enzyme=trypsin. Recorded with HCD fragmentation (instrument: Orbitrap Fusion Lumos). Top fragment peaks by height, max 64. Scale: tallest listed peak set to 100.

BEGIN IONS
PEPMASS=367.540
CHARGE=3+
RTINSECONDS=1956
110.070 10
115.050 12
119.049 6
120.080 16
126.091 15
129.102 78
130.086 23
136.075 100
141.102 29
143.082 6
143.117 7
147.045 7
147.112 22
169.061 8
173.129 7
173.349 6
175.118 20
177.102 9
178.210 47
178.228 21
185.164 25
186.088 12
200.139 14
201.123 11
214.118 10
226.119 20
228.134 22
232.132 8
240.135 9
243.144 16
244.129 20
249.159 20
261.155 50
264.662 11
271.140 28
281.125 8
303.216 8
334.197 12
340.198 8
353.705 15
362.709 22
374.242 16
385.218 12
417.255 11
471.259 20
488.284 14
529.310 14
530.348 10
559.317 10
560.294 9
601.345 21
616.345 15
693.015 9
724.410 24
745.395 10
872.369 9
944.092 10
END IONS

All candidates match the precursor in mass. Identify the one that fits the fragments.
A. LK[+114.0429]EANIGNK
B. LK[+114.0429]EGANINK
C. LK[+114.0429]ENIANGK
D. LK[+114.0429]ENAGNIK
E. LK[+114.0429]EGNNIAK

Answer: B
A count of matched b and y ions gives 5 for A, 8 for B, 4 for C, 5 for D and 5 for E.

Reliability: 0.99
Peak assignments:
y1-H2O: 129.102
y1-NH3: 130.086
y1: 147.112
b3++: 243.144
y2-NH3: 244.129
y2: 261.155
y3: 374.242
y4-NH3: 471.259
y4: 488.284
y5: 559.317
y6: 616.345
y7: 745.395